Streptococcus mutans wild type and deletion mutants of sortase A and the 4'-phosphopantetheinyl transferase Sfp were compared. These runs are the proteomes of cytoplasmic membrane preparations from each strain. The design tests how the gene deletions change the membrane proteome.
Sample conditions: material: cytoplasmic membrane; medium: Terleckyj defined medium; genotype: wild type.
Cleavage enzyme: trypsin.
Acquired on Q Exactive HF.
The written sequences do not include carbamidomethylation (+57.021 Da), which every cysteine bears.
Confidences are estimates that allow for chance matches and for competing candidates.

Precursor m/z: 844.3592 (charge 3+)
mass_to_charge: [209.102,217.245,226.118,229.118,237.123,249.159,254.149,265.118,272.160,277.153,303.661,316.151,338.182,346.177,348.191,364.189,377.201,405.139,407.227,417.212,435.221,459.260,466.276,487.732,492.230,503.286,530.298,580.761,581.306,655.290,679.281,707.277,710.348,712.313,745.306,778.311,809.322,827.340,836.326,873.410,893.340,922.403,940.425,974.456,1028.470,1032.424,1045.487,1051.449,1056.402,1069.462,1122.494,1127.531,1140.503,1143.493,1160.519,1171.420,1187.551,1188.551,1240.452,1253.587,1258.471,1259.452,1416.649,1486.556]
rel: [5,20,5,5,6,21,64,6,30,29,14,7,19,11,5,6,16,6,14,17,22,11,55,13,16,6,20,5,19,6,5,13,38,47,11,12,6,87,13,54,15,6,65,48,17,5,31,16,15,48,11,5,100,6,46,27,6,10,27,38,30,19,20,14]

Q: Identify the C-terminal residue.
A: Lysine, i.e. K.

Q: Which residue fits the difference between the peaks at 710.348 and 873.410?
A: The gap is 163.062, which matches tyrosine (Y), residue mass 163.063.

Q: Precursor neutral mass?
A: Multiplying (m/z − 1.00728) by 3 gives a neutral mass of 2530.056 Da.

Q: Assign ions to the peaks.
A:
  316.151 int. DSL
  405.139 b4-H2O
  466.276 y3
  487.732 y7 2+
  580.761 y9 2+
  581.306 y4
  679.281 a6
  707.277 b6
  710.348 y5
  778.311 b7
  873.410 y6
  893.340 b8
  974.456 y7
  1028.470 y8-NH3
  1045.487 y8
  1056.402 b9
  1143.493 y9-NH3
  1160.519 y9
  1171.420 b10
  1240.452 b11-H2O
  1258.471 b11
  1486.556 b13

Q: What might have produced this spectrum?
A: DGYSFHADYDSLDATYEDYRK
Est. probability: 99%
Competing matches: none found

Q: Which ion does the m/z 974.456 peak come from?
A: What appears at m/z 974.456 is y7, namely the last 7 residues (TYEDYRK), charge 1+.

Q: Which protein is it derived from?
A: Proline--tRNA ligase (proS, Q8DSJ9), residues 159 to 179.